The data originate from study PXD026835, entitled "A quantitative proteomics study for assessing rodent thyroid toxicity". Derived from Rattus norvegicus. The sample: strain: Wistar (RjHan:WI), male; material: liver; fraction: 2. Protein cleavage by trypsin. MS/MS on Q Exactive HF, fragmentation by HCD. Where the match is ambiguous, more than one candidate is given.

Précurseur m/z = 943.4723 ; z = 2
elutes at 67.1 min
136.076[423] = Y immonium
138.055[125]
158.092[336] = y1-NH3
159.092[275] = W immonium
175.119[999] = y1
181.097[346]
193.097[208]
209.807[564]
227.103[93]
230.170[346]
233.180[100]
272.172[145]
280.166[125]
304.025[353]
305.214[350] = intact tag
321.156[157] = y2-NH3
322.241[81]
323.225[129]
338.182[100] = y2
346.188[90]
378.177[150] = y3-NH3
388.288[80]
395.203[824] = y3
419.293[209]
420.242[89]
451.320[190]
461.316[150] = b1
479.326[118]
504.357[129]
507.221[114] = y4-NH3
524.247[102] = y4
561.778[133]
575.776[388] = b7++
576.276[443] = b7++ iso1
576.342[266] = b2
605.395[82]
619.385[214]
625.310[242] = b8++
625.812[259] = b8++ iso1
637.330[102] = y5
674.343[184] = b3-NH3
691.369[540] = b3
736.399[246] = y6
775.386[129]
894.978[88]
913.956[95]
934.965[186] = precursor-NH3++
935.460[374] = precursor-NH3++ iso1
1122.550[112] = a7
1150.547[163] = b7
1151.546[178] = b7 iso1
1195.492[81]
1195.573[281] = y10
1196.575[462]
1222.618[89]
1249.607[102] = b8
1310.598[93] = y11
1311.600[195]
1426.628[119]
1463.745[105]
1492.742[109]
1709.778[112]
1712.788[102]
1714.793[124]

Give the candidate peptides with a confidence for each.
  [TMTpro]-RDDGSWEVIEGYR - near certain, 99%

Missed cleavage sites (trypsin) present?
1, on the C-terminal side of R1.